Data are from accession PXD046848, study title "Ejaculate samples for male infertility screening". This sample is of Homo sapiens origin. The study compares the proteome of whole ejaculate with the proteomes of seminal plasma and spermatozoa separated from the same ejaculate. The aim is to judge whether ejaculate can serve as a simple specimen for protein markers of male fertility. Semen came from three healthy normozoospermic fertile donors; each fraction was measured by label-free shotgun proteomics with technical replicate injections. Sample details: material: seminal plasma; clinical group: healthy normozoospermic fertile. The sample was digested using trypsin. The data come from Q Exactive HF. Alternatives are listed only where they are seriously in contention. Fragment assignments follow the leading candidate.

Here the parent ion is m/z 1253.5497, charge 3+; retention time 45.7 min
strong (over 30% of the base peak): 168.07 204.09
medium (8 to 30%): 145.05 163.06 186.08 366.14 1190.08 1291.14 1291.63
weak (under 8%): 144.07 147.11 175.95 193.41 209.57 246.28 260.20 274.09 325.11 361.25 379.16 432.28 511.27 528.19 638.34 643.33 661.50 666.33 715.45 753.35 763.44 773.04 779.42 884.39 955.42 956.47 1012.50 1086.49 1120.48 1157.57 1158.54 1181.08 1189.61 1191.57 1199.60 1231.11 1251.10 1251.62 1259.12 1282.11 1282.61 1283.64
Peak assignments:
m/z 144.07: HexNAc fragment oxonium
m/z 147.11: y1+
m/z 168.07: HexNAc-2H2O oxonium
m/z 186.08: HexNAc-H2O oxonium
m/z 204.09: HexNAc oxonium
m/z 260.20: y2+
m/z 361.25: y3+
m/z 366.14: HexHexNAc oxonium
m/z 432.28: y4+
m/z 511.27: b5-H2O+
m/z 528.19: Hex2HexNAc oxonium
m/z 638.34: y12-NH3++
m/z 666.33: b6+
m/z 753.35: b7+
m/z 779.42: y7+
m/z 884.39: b8+
m/z 1086.49: b10+
m/z 1189.61: Y0++
m/z 1291.14: Y1++
m/z 1291.63: Y1++ 13C
Candidate sequences:
1. LAGTWHSMAMATNN[Glycan:HexNAc2Hex6]ISLM[Oxidation]ATLK isolated at M+2	90%
Mods: an N-glycan of composition HexNAc2Hex6 on N14 and oxidation on M18
Chemical formula: C154H254N30O71S3
Calculated mass: 3755.6349 Da
Bonds covered: 9 of 21
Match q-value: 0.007
Protein: Glycodelin (PAEP, P09466)
Position in protein: 33-54
Organism: Homo sapiens
Order taken from the database: L1-H6, A9-M10, A11-I15, S16-M18